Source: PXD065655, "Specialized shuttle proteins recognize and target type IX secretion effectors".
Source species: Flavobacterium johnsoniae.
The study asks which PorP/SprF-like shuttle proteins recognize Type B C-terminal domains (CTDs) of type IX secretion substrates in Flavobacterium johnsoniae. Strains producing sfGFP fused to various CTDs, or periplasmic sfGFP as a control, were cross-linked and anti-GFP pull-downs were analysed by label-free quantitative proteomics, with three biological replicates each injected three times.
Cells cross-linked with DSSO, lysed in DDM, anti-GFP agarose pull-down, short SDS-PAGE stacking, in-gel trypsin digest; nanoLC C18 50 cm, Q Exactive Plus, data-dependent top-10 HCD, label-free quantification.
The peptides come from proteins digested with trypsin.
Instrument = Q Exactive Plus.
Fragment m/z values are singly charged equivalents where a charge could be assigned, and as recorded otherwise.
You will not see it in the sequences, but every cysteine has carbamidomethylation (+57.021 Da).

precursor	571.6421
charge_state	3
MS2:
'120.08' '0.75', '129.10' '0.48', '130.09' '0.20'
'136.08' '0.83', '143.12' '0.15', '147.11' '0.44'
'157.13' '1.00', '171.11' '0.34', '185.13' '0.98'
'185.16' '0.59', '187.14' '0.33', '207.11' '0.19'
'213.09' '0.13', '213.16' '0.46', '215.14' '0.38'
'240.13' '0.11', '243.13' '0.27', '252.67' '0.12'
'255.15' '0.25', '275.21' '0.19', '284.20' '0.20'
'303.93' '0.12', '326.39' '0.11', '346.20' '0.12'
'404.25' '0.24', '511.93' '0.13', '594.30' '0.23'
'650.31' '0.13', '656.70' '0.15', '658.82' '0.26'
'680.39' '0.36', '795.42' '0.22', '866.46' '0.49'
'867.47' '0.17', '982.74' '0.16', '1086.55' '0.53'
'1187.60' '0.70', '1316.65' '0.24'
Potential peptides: {"IAVLETGYADYLEKK": "almost certain"}
PTMs: none; Formula: C79H125N17O25; Bonds covered: 11 of 14
Fragment annotation:
147.11,y1
275.21,y2
404.25,y3
680.39,y5
795.42,y6
866.46,y7
1086.55,y9
1187.60,y10
594.30,y10++
1316.65,y11
658.82,y11++
185.13,b2
284.20,b3
129.10,y1-H2O
130.09,y1-NH3
650.31,y11-NH3++
157.13,a2
143.12,internal AV-CO
171.11,internal AV
185.16,internal VL-CO
213.16,internal VL
215.14,internal LE-CO
243.13,internal LE
136.08,imm Y